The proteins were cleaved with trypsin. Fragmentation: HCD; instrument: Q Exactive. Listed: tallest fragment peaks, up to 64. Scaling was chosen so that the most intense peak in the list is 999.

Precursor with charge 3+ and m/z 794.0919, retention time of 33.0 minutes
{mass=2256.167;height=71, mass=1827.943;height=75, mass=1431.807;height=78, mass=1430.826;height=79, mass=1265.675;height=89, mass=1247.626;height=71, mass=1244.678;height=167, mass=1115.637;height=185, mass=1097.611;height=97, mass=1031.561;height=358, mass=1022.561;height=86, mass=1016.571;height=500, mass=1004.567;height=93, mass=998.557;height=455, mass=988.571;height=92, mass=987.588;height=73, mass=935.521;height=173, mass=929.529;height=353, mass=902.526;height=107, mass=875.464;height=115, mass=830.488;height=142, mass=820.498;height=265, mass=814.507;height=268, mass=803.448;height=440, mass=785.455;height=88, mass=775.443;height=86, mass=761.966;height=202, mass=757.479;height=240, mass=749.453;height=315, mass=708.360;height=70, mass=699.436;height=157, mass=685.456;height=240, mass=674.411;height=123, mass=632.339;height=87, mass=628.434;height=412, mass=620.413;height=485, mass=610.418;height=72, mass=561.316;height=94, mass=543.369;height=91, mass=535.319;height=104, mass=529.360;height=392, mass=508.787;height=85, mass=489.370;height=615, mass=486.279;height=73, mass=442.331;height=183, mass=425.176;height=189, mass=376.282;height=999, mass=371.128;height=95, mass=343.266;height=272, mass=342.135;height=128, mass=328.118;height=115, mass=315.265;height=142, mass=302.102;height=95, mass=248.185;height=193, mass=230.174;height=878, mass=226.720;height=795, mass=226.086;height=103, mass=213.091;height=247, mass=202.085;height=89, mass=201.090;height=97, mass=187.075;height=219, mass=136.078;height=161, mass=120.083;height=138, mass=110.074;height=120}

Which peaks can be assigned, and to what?
mz,ion
376.282,y(1) +K(tmt)
489.370,y(2) +L
620.413,y(3) +M
749.453,y(4) +E
820.498,y(5) +A
935.521,y(6) +D
1022.561,y(7) +S
343.266,b(1) +(tmt)-L
442.331,b(2) +V
529.360,b(3) +S
628.434,b(4) +V
685.456,b(5) +G
814.507,b(6) +E
929.529,b(7) +D
1016.571,b(8) +S
1115.637,b(9) +V
1244.678,b(10) +E
1247.626,y(9)-H2O
610.418,b(4)-H2O
998.557,b(8)-H2O
1097.611,b(9)-H2O
315.265,a(1)
988.571,a(8)
187.075,GE internal
201.090,AE internal
202.085,NS internal
302.102,GED internal
230.174,tag ion

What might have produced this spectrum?
(tmt)-LVSVGEDSVENSDAEMLK(tmt) (0.99)

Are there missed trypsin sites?
Zero missed sites.

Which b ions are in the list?
b1, b2, b3, b4, b5, b6, b7, b8, b9 and b10.